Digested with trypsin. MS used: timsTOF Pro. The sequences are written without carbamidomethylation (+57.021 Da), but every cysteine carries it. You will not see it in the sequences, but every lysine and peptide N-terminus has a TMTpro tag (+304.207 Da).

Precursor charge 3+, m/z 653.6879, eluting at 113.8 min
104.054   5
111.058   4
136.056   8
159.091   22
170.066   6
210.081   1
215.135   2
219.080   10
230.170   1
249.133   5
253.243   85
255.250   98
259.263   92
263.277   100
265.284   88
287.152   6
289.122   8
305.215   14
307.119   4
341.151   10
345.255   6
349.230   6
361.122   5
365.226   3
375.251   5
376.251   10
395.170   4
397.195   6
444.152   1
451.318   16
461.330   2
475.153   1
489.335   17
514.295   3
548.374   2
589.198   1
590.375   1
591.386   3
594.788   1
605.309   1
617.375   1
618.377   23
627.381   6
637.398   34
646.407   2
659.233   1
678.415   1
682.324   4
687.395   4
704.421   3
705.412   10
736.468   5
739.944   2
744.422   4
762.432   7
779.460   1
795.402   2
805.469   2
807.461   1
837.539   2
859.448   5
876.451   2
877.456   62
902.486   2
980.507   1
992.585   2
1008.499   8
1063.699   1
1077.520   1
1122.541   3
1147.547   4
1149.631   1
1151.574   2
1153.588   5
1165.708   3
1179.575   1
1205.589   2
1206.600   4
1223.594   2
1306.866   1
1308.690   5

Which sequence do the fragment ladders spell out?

A precursor at m/z 653.6879 with charge 3+ means a neutral mass of 1958.042 Da.

Take water plus a proton (19.018) as the start and read the y series from the C-terminus:
y1 451.318: +432.300 = K(+304.21)
y2 637.398: +186.080 = W
y3 736.468: +99.070 = V
Difference between MH+ and the last y ion: 1222.58 = a gap, left open

Series: b; read from: N-terminus; start: a proton (1.007):
b1 376.251: +375.244 = A with the terminal +304.21
b2 489.335: +113.084 = L/I
b3 618.377: +129.042 = E
b4 705.412: +87.035 = S
b5 762.432: +57.020 = G
b6 877.456: +115.024 = D
b7 1008.499: +131.043 = M
b8 1122.541: +114.042 = N
b9 1223.594: +101.053 = T
Last b ion to MH+ minus water: 717.44 = a gap, left open

The peptide that matches is ALESGDMNTVWK, with a calculated mass of 1958.043 Da. Note that the steps do not separate L from I.

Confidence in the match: high
Assignments: imm. M (104.054), imm. W (159.091), cleaved tag (305.215), b1 (376.251), y1 (451.318), b2 (489.335), b3 (618.377), y2 (637.398), b4-H2O (687.395), b4 (705.412), y3 (736.468), b5-H2O (744.422), b5 (762.432), b6-H2O (859.448), b6 (877.456), a7 (980.507), b7 (1008.499), b8 (1122.541), b9-H2O (1205.589), b9 (1223.594)